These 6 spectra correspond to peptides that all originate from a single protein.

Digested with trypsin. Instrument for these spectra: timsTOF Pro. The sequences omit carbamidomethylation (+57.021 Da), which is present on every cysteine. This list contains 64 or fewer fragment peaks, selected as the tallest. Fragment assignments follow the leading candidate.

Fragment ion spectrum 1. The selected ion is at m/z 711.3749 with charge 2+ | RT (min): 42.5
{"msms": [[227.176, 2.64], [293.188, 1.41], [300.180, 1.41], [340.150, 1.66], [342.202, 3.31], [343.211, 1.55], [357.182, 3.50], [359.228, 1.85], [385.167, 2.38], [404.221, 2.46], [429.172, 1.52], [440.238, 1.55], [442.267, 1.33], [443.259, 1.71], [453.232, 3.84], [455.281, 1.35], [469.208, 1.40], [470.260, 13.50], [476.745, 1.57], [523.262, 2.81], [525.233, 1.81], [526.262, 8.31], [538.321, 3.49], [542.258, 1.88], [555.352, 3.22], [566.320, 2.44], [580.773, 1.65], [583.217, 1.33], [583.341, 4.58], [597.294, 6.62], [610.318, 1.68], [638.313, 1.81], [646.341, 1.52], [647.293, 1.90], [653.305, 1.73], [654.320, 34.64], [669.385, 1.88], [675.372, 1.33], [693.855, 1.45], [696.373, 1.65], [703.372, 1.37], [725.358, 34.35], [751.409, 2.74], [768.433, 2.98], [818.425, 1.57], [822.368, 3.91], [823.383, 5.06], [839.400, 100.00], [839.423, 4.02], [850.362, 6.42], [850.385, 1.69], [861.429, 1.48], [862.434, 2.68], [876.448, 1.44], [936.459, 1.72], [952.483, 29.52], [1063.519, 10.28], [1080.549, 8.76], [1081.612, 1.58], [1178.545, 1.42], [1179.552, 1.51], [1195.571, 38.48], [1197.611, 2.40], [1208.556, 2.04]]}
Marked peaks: 227.176: b2, 342.202: b3, 442.267: a4, 453.232: b4-17, 470.260: b4, 476.745: y9^2, 526.262: y4, 555.352: a5, 566.320: b5-17, 583.341: b5, 597.294: y5, 654.320: y6, 725.358: y7, 822.368: y8-17, 839.400: y8, 952.483: y9, 1063.519: y10-17, 1080.549: y10, 1178.545: y11-17, 1179.552: y11-17 iso1, 1195.571: y11
Assignment: LIDQINAGASTYR
Certainty: confident, 99%
Next best: none

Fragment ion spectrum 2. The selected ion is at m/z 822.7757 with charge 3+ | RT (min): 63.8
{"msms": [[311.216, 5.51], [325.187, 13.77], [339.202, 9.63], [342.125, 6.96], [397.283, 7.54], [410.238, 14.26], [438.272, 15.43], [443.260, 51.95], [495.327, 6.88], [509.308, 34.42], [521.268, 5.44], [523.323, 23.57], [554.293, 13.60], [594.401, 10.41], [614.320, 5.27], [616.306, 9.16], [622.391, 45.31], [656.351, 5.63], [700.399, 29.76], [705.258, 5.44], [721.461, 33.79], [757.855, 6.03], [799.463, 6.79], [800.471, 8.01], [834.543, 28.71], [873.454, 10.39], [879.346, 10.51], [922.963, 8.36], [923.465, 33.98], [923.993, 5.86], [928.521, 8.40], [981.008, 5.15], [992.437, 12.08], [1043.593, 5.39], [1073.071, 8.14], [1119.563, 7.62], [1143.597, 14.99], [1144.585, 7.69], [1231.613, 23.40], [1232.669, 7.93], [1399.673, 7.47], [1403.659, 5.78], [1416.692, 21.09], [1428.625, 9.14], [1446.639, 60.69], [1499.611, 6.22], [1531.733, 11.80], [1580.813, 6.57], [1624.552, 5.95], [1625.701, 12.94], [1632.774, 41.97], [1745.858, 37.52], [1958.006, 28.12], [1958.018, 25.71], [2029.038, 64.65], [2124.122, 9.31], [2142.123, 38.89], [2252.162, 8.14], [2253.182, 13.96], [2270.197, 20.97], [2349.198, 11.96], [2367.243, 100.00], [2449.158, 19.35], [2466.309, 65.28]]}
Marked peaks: 325.187: b3, 339.202: int(PQI), 397.283: int(IAIV), 410.238: int(PQIA), 438.272: b4, 443.260: y4, 509.308: b5, 523.323: int(PQIAI), 554.293: y5-18, 594.401: a6, 616.306: y11^2, 622.391: b6, 700.399: y6, 721.461: b7, 757.855: y14-17^2, 799.463: y7, 834.543: b8, 922.963: y17^2, 928.521: y8, 1144.585: y10, 1231.613: y11, 1399.673: y13-17, 1416.692: y13, 1531.733: y14, 1632.774: y15, 1745.858: y16, 1958.006: y18, 2029.038: y19, 2124.122: y20-18, 2142.123: y20, 2252.162: y21-18, 2253.182: y21-17, 2270.197: y21, 2349.198: y22-18, 2367.243: y22, 2466.309: p
Assignment: VPQIAIVITDGQSTDEVKEPAQK
Certainty: confident, 99%
Next best: none

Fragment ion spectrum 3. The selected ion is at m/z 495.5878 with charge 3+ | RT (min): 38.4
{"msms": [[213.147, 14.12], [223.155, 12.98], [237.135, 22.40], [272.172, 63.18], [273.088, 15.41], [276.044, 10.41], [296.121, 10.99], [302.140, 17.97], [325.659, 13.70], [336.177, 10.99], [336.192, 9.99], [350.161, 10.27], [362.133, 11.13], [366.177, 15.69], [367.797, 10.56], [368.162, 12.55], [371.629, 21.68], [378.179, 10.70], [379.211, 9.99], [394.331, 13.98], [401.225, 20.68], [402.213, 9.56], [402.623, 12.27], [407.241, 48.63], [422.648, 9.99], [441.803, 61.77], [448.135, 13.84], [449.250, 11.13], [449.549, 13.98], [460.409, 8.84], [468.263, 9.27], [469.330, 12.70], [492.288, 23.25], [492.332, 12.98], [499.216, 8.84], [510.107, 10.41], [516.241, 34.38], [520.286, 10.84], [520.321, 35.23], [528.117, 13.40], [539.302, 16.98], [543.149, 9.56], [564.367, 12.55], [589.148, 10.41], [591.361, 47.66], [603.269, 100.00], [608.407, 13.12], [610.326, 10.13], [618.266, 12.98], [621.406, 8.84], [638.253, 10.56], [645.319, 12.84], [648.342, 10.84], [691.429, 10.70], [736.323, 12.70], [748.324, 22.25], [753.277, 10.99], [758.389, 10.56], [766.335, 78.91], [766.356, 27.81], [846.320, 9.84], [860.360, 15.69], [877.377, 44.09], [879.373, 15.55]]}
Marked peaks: 237.135: b2, 272.172: y2, 302.140: y5^2, 407.241: b4, 492.332: a5, 499.216: y4-17, 516.241: y4, 520.321: b5, 591.361: b6, 603.269: y5, 748.324: y6-18, 766.335: y6, 877.377: y7-17
Assignment: VHIGLAQYSDEPR
Certainty: confident, 99%
Next best: none

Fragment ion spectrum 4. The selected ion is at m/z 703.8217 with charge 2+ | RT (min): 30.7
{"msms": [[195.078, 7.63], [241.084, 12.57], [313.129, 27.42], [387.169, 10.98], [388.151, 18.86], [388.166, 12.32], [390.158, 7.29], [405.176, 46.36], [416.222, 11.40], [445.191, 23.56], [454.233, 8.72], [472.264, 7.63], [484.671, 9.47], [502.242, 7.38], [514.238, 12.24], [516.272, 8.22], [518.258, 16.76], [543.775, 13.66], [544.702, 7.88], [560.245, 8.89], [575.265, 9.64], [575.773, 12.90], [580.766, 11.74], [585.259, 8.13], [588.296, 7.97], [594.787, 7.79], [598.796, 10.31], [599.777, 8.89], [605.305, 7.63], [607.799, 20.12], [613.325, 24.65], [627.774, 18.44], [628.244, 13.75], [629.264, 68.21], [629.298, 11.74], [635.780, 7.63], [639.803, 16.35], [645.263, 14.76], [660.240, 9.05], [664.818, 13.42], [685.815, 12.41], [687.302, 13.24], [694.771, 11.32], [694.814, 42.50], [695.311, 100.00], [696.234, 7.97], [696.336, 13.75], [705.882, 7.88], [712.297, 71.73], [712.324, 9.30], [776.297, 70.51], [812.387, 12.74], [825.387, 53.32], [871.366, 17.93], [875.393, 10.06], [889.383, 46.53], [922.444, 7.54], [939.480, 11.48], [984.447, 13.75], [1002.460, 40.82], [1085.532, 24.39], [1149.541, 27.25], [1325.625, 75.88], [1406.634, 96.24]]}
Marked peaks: 241.084: b2-17, 387.169: b3-18, 388.151: b3-17, 405.176: b3, 445.191: y7^2, 514.238: y4, 518.258: b4, 575.265: y9^2, 613.325: b5-18, 629.264: y5, 639.803: y10^2, 694.814: p-18^2, 695.311: p-17^2, 712.297: y6-64, 776.297: y6, 825.387: y7-64, 871.366: y7-18, 875.393: b7-18, 889.383: y7, 984.447: y8-18, 1002.460: y8, 1085.532: y9-64, 1149.541: y9, 1406.634: p
Assignment: QEFLLM(ox)DHSDR
Certainty: confident, 99%
Next best: none

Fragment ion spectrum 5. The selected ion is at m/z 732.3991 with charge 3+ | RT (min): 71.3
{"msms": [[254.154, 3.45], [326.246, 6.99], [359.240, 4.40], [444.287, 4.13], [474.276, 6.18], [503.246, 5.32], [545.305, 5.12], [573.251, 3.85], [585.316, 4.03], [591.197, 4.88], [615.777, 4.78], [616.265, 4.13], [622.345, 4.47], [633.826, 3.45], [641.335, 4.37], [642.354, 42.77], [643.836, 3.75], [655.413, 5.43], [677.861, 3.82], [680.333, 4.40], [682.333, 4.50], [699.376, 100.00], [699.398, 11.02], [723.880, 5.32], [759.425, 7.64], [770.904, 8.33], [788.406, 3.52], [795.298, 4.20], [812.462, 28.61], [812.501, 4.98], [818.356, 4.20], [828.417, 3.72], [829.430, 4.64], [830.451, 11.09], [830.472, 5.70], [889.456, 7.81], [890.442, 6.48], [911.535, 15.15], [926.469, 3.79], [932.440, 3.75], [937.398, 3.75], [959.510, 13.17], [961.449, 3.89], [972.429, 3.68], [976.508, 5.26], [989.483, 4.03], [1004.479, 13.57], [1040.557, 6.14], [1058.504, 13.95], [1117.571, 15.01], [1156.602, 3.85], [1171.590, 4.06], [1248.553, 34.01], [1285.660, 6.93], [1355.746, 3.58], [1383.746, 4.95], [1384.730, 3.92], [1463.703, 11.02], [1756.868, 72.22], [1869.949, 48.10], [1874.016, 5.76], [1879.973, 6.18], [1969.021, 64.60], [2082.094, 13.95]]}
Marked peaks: 326.246: b3, 359.240: y3, 474.276: y4, 545.305: y5, 633.826: b12-18^2, 642.354: y6, 655.413: b6, 677.861: y13^2, 699.376: y7, 770.904: y15^2, 812.462: y8, 828.417: y16^2, 911.535: y9, 926.469: y18-18^2, 976.508: y19-17^2, 1040.557: y10, 1355.746: a13, 1383.746: b13, 1756.868: y17, 1869.949: y18, 1969.021: y19, 2082.094: y20
Assignment: LIVITDGEAKDEVIGPADALR
Certainty: confident, 99%
Next best: none

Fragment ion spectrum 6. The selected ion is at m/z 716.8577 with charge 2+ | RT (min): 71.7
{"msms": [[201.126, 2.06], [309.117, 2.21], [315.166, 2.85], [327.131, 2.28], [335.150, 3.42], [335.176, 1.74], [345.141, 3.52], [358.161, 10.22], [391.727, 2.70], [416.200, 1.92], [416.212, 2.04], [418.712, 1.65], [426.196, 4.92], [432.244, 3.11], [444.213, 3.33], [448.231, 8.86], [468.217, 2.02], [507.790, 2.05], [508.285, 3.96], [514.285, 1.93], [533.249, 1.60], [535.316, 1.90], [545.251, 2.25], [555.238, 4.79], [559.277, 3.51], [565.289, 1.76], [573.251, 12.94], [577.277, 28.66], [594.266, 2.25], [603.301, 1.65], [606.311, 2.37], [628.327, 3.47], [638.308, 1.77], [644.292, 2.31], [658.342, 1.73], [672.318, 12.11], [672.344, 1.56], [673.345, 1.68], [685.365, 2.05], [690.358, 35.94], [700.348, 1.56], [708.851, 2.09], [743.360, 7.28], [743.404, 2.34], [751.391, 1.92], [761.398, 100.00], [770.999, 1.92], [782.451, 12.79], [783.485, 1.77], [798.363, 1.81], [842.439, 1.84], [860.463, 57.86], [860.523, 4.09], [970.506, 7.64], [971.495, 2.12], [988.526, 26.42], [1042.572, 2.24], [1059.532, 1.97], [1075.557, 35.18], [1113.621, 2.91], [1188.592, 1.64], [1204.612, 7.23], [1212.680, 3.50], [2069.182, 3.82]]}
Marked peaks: 201.126: a2, 315.166: int(SQV), 327.131: int(ESQ-18), 335.150: y2, 345.141: int(ESQ), 358.161: b3, 444.213: int(ESQV), 448.231: y3, 555.238: b5-18, 573.251: b5, 577.277: y4, 672.318: b6, 672.344: y5-18, 690.358: y5, 743.360: b7, 761.398: y6, 860.463: y7, 970.506: y8-18, 971.495: y8-17, 988.526: y8, 1075.557: y9
Assignment: DLESQVALELCR
Certainty: confident, 99%
Next best: none

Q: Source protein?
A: VWFA domain-containing protein (A0A8C9XHF1, Sander lucioperca).

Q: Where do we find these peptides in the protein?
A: VHIGLAQYSDEPR (71-83), QEFLLMDHSDR (84-94), VPQIAIVITDGQSTDEVKEPAQK (137-159), LIDQINAGASTYR (253-265), LIVITDGEAKDEVIGPADALR (913-933), DLESQVALELCR (973-984).

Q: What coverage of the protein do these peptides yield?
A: Covered residues: 93/1368 (7%).